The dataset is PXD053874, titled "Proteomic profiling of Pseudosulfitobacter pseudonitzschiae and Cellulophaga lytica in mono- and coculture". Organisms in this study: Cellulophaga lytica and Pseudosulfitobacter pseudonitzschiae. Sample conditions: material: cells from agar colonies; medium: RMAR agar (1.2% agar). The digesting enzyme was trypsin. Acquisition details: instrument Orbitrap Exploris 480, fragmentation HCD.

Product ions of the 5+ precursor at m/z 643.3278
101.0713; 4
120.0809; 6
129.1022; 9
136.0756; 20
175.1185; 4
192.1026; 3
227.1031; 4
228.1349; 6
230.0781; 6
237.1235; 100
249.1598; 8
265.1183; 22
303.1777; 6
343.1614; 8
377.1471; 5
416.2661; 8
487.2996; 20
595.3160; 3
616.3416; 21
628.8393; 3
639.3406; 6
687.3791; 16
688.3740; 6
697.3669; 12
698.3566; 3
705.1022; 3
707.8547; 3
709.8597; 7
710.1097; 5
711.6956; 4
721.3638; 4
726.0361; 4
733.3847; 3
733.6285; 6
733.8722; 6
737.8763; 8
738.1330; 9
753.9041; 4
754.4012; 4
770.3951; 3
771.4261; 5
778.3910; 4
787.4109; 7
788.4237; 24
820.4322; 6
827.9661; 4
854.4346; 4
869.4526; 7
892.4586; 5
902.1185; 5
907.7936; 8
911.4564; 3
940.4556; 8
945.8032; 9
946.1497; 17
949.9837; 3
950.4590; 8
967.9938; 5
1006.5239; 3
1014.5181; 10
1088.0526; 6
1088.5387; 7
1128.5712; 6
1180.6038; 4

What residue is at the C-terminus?
Arginine [R].

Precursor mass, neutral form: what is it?
Neutral mass: 3211.603 Da; formula: (m/z − 1.00728) × 5.

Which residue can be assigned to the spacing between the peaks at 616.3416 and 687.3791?
With a residue mass of 71.0371, alanine (A) matches the gap of 71.0375.

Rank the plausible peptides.
TYINDFVGKYLDNYLHKNPETAEALQR (confidence 0.99)

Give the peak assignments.
imm Q: 101.0713
imm F: 120.0809
imm Y: 136.0756
y1+: 175.1185
internal PE: 227.1031
internal IN: 228.1349
internal ND: 230.0781
a2+: 237.1235
b2+: 265.1183
y2+: 303.1777
internal IND: 343.1614
internal NDF: 377.1471
y3+: 416.2661
y4+: 487.2996
y15+++: 595.3160
y5+: 616.3416
y11++: 628.8393
y6+: 687.3791
y12++: 697.3669
y13++: 753.9041
y13++ isotope: 754.4012
y20+++: 787.4109
y7+: 788.4237
y21+++: 820.4322
y22+++: 869.4526
y15++: 892.4586
y23+++: 907.7936
y24+++: 945.8032
y16++: 949.9837
y17++: 1006.5239
y9+: 1014.5181
y18++: 1088.0526
y10+: 1128.5712
y20++: 1180.6038

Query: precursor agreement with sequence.
Using the theoretical m/z of 643.3260, one obtains an error of +2.7 ppm.